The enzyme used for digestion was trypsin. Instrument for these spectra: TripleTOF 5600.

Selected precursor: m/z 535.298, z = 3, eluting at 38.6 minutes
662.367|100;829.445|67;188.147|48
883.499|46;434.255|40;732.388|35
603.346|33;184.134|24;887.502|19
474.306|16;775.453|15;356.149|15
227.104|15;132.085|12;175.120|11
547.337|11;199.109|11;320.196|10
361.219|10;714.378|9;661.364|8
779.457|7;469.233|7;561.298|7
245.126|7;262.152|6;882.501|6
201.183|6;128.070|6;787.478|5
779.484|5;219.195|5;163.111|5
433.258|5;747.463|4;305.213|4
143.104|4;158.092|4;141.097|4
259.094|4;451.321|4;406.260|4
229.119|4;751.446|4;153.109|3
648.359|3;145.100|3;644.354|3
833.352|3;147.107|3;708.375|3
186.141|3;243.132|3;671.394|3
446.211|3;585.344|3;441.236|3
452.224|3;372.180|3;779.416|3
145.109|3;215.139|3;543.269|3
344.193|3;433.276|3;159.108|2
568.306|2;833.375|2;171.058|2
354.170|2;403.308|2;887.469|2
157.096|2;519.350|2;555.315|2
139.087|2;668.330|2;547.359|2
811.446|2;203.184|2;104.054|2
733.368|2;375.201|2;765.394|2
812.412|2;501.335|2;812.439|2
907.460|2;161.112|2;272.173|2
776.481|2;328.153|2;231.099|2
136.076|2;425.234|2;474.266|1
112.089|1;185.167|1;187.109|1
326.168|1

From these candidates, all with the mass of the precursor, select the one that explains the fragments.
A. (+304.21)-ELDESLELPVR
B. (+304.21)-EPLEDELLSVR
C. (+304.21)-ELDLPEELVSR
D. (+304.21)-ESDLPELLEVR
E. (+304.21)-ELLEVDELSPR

Option: C; peptide: (+304.21)-ELDLPEELVSR.

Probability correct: 99%
Annotation:
  662.367 b3
  829.445 y7
  434.255 b1
  732.388 y6
  603.346 y5
  474.306 y4
  775.453 b4
  356.149 internal PEE
  227.104 internal PE
  175.120 y1
  547.337 b2
  199.109 internal PE-CO
  361.219 y3
  714.378 y6-H2O
  469.233 internal LPEE
  245.126 y2-NH3
  262.152 y2
  305.213 tag ion
  158.092 y1-NH3
  259.094 internal EE
  406.260 a1
  229.119 internal LD
  644.354 b3-H2O
  243.132 internal EL
  585.344 y5-H2O
  215.139 internal EL-CO
  344.193 y3-NH3
  519.350 a2
  812.412 y7-NH3
  231.099 internal EE-CO
  112.089 imm. R-NH3
  187.109 internal VS